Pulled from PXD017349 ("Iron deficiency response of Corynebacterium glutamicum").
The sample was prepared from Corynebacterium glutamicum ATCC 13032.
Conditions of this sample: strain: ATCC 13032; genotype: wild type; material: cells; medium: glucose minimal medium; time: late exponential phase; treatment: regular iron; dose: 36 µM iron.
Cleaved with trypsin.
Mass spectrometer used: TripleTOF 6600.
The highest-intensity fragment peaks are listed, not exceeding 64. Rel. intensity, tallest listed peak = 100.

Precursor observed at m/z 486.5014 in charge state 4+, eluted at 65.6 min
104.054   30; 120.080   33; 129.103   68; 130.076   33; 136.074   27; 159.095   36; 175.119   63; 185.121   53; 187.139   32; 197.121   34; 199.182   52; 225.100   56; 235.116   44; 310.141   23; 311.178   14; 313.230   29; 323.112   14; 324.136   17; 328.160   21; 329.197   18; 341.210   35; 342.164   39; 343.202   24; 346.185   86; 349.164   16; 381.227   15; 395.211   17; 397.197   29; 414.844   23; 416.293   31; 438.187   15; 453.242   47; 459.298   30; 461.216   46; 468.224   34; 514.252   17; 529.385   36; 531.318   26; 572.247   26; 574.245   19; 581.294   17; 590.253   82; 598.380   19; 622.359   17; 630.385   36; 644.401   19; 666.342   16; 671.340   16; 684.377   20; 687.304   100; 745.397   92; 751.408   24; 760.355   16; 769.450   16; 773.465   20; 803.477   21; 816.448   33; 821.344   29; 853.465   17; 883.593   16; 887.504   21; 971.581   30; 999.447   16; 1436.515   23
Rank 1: IKLSPETLAAMTPEDNGR
ID confidence: 0.90
Modified residues: none | Chemical formula: C82H139N23O29S | Monoisotopic mass: 1941.9830 Da | Mass error: -3.3 ppm | Explained intensity: 22% | Backbone bonds with an ion: 6 of 17 | Protein match: Trehalose import ATP-binding protein SugC (Cgl2463, Q8NMV1) | Measured neutral mass: 1941.976 Da | Stretches of unproven order: I1-T7, L8-T12, N16-G17
Fragment annotation:
104.05  immonium M
175.12  y1+
346.19  y3+
461.22  y4+
572.25  y5-H2O+
590.25  y5+
687.30  y6+
769.45  b7+